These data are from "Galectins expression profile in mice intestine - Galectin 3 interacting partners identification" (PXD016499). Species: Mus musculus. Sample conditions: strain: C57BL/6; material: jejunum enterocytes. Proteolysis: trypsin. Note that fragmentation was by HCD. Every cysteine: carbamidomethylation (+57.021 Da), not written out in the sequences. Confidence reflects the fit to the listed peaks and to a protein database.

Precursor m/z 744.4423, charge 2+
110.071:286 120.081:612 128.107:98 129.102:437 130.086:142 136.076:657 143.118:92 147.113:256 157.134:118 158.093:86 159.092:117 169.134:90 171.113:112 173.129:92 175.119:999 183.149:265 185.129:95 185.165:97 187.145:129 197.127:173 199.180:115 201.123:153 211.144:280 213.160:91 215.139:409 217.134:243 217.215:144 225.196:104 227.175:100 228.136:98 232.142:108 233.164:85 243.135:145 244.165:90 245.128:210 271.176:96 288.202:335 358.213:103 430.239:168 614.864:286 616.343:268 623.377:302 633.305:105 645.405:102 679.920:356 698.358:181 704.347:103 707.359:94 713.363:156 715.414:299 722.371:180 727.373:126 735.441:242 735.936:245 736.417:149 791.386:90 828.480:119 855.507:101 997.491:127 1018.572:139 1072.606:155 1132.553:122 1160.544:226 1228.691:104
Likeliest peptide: ELPLYARPIFLR - 98%
Mods: none | Precursor mass error: +2.7 ppm | Bond coverage: 6 of 11 | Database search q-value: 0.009 | Protein: Long-chain fatty acid transport protein 4 (Slc27a4, Q91VE0) | Order not shown by the fragments: P3-Y5, A6-R7, P8-F10
Peak annotations:
175.119  y1 +R
288.202  y2 +L
645.405  y5 +PIF
623.377  y10++
679.920  y11++ +L
243.135  b2 +EL
616.343  b5 +PLY
158.093  y1-NH3
271.176  y2-NH3
855.507  y7-NH3
1018.572  y8-NH3
614.864  y10-NH3++
215.139  a2
735.441  p-H2O++
735.936  p-NH3++
183.149  int LP-CO
211.144  int LP
358.213  int PIF
120.081  Imm-F
136.076  Imm-Y